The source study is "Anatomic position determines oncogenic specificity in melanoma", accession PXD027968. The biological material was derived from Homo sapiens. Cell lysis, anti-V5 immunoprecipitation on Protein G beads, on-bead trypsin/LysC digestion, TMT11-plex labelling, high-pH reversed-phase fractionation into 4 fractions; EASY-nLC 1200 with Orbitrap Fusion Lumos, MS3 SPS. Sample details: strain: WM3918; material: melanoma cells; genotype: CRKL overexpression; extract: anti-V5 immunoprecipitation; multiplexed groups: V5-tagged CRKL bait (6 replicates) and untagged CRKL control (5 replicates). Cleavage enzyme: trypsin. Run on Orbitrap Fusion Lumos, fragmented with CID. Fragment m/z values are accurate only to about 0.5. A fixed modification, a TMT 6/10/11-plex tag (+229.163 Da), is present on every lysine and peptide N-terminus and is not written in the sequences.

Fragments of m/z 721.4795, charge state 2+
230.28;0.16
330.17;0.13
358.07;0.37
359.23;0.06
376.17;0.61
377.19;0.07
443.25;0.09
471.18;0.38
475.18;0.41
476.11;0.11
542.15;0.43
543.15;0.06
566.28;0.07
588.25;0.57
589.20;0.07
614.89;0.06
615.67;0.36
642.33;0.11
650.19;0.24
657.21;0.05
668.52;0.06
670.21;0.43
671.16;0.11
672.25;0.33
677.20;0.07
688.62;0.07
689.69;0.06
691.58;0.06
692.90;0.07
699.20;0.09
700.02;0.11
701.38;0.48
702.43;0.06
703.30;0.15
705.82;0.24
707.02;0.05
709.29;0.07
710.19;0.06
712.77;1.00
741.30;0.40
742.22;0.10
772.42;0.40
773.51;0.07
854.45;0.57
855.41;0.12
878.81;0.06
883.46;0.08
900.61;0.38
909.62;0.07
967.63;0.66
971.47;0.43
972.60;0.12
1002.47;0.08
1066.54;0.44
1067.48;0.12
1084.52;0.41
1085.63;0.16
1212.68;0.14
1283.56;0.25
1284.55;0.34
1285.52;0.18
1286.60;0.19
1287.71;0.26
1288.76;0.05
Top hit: QLAQALLVK (confidence 0.99)
Elemental formula: C61[13C]8H122N14[15N]2O16
Error: +0.7 ppm
Bond coverage: 8 of 8
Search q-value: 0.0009
Organism: Homo sapiens
Ion assignments:
- y1, 376.17
- y2, 475.18
- y3, 588.25
- y4, 701.38
- y5, 772.42
- y6, 900.61
- y7, 971.47
- y8, 1084.52
- b1, 358.07
- b2, 471.18
- b3, 542.15
- b4, 670.21
- b5, 741.30
- b6, 854.45
- b7, 967.63
- b8, 1066.54
- y6-NH3, 883.46
- a1, 330.17
- a2, 443.25
- a4, 642.33
- prec-H2O(2+), 712.77
- b1 13C, 359.23
- y1 13C, 377.19
- y2 13C, 476.11
- b3 13C, 543.15
- y3 13C, 589.20
- b4 13C, 671.16
- y4 13C, 702.43
- b5 13C, 742.22
- y5 13C, 773.51
- b6 13C, 855.41
- y7 13C, 972.60
- b8 13C, 1067.48
- y8 13C, 1085.63